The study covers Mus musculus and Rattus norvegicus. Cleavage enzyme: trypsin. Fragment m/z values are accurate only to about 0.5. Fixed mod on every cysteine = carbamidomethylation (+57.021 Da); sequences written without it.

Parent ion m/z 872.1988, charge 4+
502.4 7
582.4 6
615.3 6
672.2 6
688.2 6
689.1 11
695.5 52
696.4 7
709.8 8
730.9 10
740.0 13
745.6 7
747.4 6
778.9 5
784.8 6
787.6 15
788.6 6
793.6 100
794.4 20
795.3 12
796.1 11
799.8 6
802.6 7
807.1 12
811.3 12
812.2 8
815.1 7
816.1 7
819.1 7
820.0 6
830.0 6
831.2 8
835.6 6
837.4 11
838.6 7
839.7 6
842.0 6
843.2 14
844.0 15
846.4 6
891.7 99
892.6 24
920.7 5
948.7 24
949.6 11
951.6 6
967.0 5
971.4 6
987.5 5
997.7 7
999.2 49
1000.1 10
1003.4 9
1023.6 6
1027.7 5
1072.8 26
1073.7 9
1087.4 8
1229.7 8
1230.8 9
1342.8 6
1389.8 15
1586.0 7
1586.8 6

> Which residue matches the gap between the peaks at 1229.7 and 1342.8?
The distance between the peaks is 113.1, which fits the residue mass of leucine or isoleucine (L/I), 113.1.

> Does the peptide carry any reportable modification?
Yes, this peptide carries oxidation on M14.

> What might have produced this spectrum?
* LIPHNPNAGLSDLM[Oxidation]TNPVPVPEVQEKFQEQK - near certain

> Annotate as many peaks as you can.
582.4 -> y_9++, 615.3 -> b_12++, 695.5 -> y_11++, 793.6 -> y_13++, 843.2 -> y_14++, 844.0 -> b_16-H2O++, 891.7 -> y_15++, 948.7 -> y_16++, 999.2 -> y_17++, 1027.7 -> b_10, 1072.8 -> y_18++, 1087.4 -> y_29+++, 1229.7 -> b_12, 1342.8 -> b_13, 1389.8 -> y_11, 1586.0 -> y_13, 1586.8 -> y_13 13C

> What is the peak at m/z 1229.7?
Peak at m/z 1229.7, assigned b_12: the first 12 residues (LIPHNPNAGLSD), charge 1+.

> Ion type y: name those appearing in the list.
y9, y11, y13, y14, y15, y16, y17, y18 and y29.